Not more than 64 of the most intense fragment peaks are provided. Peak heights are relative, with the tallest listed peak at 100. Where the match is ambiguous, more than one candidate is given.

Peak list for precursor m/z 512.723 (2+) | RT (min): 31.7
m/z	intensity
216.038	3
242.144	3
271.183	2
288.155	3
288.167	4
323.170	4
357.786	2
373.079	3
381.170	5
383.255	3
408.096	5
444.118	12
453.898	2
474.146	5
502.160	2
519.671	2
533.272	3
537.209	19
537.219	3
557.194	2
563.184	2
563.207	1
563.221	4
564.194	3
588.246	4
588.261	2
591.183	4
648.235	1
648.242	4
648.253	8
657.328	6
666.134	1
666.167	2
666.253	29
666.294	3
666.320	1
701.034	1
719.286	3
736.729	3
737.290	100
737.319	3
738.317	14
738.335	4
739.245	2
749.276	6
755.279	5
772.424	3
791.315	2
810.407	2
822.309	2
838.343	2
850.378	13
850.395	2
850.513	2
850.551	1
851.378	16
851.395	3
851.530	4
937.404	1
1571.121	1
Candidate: SSLAEY(+79.97)FK (99%)
Molecular formula: C44H66N9O17P; Monoisotopic mass: 1023.4314 Da; Bonds covered: 5 of 7; Protein match: Nuclear RNA export factor 1 (NXF1, Q9UBU9); Stretches of unproven order: Y6-K8
Fragment ions: b3 (288.155), internal EY(+79.97) (373.079), internal AEY(+79.97) (444.118), y3 (537.209), internal AEY(+79.97)F (591.183), y4-H2O (648.242), y4 (666.253), y5-H2O (719.286), y5 (737.290), y6 (850.378), y7 (937.404)

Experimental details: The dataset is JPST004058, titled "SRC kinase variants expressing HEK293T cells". The material is from Homo sapiens. Sample details: strain: HEK293T; material: cell lysate; extract: TiO2 phosphopeptide enrichment. The peptides come from proteins digested with trypsin.